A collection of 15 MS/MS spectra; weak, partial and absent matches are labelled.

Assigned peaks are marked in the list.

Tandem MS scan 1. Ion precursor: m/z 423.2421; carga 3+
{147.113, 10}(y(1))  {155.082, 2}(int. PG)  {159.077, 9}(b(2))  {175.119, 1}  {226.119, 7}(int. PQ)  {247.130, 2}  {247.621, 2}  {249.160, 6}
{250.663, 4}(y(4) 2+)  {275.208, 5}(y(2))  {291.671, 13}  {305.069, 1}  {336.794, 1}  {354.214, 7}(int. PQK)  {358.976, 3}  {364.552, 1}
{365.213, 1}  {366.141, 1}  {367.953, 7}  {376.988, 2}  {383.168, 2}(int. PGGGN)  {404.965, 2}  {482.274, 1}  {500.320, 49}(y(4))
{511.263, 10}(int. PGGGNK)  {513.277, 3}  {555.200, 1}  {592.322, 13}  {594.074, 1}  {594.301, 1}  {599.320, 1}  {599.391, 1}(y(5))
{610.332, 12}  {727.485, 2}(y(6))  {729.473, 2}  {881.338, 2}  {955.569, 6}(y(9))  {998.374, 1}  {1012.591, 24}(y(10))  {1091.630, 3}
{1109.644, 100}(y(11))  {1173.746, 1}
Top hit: SAPGGGNKVPQKK (99%)
Elemental formula: C54H94N18O17 | Monoisotopic mass: 1266.7044 Da | Error: +0.0 ppm | Residues the ladder does not order: S1-A2, G5-N7, P10-Q11

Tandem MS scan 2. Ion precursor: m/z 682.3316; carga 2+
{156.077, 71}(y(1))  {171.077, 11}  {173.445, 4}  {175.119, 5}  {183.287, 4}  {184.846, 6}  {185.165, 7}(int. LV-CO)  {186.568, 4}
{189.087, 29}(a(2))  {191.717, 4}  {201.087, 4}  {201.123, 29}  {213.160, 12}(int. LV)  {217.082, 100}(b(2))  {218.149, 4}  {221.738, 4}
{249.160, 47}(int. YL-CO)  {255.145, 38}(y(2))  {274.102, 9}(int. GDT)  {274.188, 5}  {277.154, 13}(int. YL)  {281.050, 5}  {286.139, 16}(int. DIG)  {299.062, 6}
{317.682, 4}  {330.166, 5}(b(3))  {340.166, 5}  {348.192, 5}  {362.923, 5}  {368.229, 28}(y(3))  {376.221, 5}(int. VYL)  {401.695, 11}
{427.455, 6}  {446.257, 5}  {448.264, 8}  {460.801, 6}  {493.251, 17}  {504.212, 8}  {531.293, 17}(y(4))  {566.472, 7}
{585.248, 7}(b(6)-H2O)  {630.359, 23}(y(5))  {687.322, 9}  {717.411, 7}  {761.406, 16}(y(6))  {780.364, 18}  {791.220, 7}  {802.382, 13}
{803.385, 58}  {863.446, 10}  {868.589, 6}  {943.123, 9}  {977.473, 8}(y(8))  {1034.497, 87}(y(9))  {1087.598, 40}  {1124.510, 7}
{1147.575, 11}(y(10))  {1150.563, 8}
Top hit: TDIGDTMVYLVH (99%)
Elemental formula: C60H94N14O20S | Monoisotopic mass: 1362.6490 Da | Error: -0.2 ppm | Residues the ladder does not order: T1-D2, D5-T6

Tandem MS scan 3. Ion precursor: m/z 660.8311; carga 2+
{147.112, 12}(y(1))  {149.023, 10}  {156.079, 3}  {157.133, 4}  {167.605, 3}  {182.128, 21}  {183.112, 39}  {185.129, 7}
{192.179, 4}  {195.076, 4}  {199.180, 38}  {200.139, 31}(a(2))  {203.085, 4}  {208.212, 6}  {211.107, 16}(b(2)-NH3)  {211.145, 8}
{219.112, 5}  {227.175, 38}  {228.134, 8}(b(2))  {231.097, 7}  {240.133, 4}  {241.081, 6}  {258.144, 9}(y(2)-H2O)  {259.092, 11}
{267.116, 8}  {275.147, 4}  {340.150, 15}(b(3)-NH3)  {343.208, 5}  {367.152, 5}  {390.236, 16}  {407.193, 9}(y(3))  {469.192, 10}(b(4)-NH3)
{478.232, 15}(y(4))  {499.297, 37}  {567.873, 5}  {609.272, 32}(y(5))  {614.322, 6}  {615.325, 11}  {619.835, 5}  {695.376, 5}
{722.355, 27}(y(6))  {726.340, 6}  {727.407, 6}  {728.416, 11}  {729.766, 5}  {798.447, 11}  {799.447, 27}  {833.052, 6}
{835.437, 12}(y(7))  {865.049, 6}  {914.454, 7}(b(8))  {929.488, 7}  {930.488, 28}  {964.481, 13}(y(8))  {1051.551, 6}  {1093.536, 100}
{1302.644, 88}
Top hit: QVEELLMAMEK (99%)
Elemental formula: C56H97N13O19S2 | Monoisotopic mass: 1319.6465 Da | Error: +0.9 ppm | Residues the ladder does not order: Q1-V2, M9-E10

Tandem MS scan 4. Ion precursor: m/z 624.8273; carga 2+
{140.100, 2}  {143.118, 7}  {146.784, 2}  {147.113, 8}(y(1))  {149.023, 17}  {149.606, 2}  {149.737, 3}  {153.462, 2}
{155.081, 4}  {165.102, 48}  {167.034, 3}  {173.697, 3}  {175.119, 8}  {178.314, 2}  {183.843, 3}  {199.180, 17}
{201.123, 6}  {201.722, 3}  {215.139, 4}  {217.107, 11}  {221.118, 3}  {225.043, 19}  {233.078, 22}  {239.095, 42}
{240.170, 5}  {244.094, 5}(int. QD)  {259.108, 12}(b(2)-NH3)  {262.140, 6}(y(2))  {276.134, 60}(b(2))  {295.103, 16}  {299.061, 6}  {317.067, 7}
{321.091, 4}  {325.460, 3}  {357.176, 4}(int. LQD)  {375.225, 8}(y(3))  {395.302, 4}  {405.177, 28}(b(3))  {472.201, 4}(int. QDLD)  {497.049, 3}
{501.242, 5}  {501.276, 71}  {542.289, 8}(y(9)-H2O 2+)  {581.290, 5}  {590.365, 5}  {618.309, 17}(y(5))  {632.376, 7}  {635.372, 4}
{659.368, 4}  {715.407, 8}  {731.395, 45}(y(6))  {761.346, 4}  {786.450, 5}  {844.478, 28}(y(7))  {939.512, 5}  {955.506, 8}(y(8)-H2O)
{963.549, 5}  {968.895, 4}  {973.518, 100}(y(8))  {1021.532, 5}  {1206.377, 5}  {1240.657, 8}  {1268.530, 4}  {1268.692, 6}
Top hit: FQELLQDLDK (99%)
Elemental formula: C56H89N13O19 | Monoisotopic mass: 1247.6398 Da | Error: +0.2 ppm | Residues the ladder does not order: F1-Q2, Q6-D7

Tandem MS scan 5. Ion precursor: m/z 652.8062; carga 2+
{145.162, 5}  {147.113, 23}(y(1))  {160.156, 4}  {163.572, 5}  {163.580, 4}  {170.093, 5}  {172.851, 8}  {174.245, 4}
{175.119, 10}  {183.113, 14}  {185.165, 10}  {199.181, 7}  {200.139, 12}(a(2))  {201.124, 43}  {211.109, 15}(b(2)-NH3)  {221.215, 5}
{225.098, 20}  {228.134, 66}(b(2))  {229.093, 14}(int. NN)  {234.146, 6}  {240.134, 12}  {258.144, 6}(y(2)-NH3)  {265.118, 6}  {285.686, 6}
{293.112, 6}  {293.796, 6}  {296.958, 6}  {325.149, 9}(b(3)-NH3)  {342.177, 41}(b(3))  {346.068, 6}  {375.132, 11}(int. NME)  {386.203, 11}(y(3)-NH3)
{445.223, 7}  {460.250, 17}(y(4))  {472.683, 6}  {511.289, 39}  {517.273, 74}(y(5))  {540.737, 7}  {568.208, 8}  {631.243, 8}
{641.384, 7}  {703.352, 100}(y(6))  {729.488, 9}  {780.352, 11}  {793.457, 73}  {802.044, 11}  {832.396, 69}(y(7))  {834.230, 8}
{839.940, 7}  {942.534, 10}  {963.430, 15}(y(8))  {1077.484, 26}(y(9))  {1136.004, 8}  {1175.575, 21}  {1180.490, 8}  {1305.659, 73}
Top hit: LNNMEWGGQQK (99%)
Elemental formula: C55H85N17O18S | Monoisotopic mass: 1303.5979 Da | Error: -0.1 ppm | Residues the ladder does not order: L1-N2, G8-Q10

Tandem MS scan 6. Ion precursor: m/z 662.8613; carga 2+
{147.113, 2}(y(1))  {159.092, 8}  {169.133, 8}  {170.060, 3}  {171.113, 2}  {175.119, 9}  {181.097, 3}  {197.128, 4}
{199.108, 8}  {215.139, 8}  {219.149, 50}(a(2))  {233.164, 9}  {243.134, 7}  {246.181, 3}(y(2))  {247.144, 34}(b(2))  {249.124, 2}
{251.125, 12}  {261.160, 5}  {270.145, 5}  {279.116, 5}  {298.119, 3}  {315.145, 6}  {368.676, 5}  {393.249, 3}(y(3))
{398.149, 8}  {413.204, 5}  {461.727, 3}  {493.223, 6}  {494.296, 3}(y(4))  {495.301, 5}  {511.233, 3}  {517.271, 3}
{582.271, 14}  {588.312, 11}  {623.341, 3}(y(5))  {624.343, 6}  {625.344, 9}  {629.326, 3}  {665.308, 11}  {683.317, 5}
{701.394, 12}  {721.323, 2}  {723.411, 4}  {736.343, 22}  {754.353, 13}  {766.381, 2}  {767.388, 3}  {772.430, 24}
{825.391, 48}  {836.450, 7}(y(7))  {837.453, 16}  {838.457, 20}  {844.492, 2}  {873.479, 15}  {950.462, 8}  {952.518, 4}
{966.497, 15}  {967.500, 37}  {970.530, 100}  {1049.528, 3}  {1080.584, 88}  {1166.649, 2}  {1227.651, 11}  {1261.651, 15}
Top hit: VFLENVETFVK (90%)
Elemental formula: C63H97N13O18 | Monoisotopic mass: 1323.7075 Da | Error: +0.4 ppm | Residues the ladder does not order: V1-F2, L3-E4, N5-V6

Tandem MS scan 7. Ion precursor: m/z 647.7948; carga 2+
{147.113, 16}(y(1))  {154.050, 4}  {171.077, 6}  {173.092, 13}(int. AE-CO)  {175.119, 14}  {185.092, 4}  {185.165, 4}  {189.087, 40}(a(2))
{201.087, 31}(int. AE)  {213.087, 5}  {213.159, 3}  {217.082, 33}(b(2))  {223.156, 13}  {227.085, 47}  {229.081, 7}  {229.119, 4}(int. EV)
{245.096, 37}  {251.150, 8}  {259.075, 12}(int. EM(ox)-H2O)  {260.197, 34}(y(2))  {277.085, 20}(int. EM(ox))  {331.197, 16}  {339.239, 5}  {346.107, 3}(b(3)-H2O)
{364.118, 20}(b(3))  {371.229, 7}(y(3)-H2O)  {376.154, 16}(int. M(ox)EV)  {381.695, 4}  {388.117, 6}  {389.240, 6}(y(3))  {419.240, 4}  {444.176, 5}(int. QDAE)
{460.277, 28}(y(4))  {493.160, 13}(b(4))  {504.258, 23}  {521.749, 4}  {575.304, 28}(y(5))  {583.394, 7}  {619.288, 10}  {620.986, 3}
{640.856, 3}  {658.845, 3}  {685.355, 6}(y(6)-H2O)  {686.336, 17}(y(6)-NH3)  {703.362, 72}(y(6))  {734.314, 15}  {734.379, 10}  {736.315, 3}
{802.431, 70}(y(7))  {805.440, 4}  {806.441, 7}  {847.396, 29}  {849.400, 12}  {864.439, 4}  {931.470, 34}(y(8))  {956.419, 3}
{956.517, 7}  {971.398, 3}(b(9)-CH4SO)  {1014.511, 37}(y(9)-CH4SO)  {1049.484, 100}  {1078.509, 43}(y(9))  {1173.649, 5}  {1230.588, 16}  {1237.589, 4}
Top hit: SEM(ox)EVQDAELK (99%)
Elemental formula: C52H87N13O23S | Monoisotopic mass: 1293.5758 Da | Error: -0.6 ppm | Residues the ladder does not order: S1-E2

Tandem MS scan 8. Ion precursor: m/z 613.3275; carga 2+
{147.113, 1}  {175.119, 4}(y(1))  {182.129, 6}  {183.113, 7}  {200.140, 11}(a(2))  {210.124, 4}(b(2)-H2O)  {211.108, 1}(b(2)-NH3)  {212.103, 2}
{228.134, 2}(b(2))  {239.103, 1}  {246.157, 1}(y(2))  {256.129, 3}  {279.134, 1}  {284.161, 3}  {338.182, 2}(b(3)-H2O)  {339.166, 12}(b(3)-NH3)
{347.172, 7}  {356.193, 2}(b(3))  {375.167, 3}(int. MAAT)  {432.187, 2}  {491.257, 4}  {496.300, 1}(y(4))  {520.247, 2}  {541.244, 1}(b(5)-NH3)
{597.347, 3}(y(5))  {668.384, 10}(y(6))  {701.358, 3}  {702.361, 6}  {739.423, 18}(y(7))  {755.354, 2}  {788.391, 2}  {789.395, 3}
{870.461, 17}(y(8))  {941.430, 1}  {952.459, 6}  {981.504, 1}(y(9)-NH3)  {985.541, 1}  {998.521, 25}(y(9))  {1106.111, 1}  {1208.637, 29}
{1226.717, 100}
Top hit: QVQMAATHIAR (99%)
Elemental formula: C51H88N18O15S | Monoisotopic mass: 1224.6397 Da | Error: +0.6 ppm | Residues the ladder does not order: Q1-V2, H8-I9

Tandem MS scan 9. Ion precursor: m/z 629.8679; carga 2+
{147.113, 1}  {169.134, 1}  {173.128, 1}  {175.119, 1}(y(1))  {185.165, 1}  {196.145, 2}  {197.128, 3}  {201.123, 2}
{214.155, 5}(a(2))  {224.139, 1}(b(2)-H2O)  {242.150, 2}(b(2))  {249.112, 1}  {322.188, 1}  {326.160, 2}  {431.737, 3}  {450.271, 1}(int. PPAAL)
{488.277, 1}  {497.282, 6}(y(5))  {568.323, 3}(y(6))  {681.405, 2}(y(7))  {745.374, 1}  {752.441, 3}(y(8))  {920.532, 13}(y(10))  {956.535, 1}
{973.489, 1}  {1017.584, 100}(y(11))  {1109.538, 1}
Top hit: QLPPAALAPGAPR (99%)
Elemental formula: C57H95N17O15 | Monoisotopic mass: 1257.7194 Da | Error: +1.5 ppm | Residues the ladder does not order: Q1-L2, P4-A5, P9-P12

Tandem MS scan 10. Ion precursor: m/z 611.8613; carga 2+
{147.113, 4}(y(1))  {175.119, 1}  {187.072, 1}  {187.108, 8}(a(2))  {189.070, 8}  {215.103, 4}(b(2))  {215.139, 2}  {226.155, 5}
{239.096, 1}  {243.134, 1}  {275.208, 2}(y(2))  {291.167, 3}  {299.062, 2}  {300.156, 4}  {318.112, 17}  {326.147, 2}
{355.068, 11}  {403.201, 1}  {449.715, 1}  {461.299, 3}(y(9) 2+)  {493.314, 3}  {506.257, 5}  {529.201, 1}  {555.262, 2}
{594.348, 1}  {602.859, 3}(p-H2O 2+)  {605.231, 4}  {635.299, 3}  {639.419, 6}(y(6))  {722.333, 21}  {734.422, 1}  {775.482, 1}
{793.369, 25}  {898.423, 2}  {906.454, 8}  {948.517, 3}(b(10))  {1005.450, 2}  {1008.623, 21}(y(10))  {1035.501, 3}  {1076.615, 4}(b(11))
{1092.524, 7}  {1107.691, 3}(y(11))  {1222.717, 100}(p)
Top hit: DVSGPKPGPLKK (99%)
Elemental formula: C55H95N15O16 | Monoisotopic mass: 1221.7081 Da | Error: -0.1 ppm | Residues the ladder does not order: G4-K6, P7-L10

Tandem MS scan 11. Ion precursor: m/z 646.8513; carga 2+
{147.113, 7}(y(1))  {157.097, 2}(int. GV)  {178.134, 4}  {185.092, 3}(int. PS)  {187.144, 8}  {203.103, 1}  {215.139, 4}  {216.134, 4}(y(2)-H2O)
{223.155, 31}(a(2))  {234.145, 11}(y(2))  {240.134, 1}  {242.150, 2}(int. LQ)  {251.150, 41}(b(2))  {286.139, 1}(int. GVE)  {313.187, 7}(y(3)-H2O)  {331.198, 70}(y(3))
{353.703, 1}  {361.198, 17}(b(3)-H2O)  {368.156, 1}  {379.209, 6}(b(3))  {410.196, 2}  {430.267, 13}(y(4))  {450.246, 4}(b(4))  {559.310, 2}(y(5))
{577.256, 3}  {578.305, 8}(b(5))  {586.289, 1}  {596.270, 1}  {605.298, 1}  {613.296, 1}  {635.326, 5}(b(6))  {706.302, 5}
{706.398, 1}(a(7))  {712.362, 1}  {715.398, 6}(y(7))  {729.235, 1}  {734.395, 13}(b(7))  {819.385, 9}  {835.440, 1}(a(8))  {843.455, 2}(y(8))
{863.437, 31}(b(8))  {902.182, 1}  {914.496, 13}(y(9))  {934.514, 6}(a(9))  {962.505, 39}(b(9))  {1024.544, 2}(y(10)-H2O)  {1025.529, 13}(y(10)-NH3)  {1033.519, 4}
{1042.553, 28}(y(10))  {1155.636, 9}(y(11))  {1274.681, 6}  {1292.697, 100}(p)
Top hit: HLQAQGVEVPSK (99%)
Elemental formula: C56H93N17O18 | Monoisotopic mass: 1291.6884 Da | Error: -0.3 ppm | Residues the ladder does not order: none

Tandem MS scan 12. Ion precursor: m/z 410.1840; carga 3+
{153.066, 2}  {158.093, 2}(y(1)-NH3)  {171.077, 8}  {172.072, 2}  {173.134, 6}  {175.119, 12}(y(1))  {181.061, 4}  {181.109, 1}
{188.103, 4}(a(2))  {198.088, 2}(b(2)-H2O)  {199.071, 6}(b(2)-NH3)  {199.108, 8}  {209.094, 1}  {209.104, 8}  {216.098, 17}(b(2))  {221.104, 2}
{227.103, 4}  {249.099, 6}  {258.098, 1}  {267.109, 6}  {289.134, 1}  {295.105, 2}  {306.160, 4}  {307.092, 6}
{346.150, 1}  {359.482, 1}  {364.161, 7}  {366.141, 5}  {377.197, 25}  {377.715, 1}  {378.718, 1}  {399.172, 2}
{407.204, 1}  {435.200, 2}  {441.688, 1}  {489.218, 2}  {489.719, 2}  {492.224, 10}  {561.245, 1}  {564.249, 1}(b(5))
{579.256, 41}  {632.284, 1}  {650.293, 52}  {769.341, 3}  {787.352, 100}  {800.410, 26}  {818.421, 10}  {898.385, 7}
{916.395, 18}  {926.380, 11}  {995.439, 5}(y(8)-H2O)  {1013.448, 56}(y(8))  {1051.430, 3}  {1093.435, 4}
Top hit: TNFSNNNDFR (70%); none of these (30%)

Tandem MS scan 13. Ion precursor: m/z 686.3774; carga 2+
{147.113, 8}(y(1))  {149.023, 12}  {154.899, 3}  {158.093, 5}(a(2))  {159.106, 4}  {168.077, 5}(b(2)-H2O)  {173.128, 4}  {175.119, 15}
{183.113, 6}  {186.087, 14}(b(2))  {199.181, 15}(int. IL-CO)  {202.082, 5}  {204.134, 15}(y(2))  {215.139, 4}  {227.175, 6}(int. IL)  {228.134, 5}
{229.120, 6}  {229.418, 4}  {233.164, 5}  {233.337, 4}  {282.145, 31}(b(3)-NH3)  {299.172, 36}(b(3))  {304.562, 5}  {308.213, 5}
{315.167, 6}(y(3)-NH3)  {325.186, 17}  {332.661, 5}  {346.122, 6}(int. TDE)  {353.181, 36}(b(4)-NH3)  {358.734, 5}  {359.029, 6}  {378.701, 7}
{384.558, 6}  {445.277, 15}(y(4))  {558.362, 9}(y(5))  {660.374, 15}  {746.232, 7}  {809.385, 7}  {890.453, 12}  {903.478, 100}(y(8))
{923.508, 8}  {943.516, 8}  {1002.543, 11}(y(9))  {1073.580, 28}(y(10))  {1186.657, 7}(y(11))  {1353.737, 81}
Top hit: QGLAVTDEILQGK (99%)
Elemental formula: C59H102N16O21 | Monoisotopic mass: 1370.7405 Da | Error: -0.2 ppm | Residues the ladder does not order: Q1-G2, T6-E8, L10-Q11

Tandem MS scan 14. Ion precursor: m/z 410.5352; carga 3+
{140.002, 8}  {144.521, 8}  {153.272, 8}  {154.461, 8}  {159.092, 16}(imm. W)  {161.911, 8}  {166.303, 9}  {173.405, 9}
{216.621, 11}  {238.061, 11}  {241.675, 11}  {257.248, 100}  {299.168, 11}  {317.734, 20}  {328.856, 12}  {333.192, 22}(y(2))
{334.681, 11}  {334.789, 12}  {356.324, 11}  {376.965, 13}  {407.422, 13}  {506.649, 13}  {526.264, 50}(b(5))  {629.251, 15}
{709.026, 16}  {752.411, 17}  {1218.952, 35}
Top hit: KPNEGADGQWK (60%); none of these (40%)

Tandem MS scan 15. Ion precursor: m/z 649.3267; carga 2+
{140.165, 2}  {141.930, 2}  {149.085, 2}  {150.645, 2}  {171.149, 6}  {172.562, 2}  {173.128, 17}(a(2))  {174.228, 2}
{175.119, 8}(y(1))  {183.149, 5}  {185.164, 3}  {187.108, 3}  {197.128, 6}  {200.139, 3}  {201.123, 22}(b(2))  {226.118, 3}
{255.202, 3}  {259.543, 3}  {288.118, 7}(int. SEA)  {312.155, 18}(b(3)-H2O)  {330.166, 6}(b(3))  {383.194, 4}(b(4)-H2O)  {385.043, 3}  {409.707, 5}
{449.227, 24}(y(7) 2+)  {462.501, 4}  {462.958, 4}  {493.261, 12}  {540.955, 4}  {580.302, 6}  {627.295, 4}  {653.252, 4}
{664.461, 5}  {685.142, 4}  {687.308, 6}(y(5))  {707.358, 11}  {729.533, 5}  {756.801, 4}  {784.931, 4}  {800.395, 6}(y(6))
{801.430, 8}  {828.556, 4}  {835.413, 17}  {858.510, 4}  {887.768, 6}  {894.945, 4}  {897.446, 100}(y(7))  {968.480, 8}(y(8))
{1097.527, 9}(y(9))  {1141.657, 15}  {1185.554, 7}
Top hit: LSEAPLDSFYR (99%)
Elemental formula: C59H88N14O19 | Monoisotopic mass: 1296.6350 Da | Error: +2.9 ppm | Residues the ladder does not order: L1-S2, D7-Y10

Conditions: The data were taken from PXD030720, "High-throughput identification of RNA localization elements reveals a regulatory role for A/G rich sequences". The sample was taken from Mus musculus. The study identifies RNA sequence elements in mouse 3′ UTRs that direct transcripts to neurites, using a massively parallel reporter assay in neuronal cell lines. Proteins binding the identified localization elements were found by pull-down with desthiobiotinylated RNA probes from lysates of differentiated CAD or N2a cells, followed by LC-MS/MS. Proteolytic enzyme: trypsin. These spectra were measured on Q Exactive HF. Processing: isotope clusters collapsed and converted to charge 1; other peaks left as measured.